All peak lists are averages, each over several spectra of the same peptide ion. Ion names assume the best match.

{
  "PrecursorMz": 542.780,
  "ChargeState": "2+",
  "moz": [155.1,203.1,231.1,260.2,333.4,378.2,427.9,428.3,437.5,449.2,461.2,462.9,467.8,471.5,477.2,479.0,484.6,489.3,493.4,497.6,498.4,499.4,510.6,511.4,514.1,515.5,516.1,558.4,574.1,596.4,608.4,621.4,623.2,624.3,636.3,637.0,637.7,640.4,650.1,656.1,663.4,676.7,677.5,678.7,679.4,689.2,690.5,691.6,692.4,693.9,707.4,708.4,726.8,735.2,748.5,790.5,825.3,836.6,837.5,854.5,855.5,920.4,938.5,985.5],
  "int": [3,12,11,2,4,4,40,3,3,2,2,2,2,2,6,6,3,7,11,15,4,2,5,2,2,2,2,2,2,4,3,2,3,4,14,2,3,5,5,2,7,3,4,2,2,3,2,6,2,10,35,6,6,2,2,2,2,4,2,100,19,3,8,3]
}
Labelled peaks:
260.2,y2+
489.3,y4+
636.3,y5+
707.4,y6+
854.5,y7+
427.9,y7++
985.5,y8+
493.4,y8++
231.1,b2+
378.2,b3+
449.2,b4+
596.4,b5+
825.3,b7+
938.5,b8+
679.4,b6-H2O+
920.4,b8-H2O+
203.1,a2+
708.4,y6+ isotope
855.5,y7+ isotope
Top candidate: VMFAM[Oxidation]TQIK, probability 99%
PTMs: oxidation on M5 | Formula: C48H81N11O13S2 | Calculated monoisotopic mass: 1083.5457 Da | Cleavages seen: 7 of 8

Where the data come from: Taxonomy: Schizosaccharomyces pombe. The data were collected using CID fragmentation. Fragment masses are of low resolution, good to about 0.5 m/z.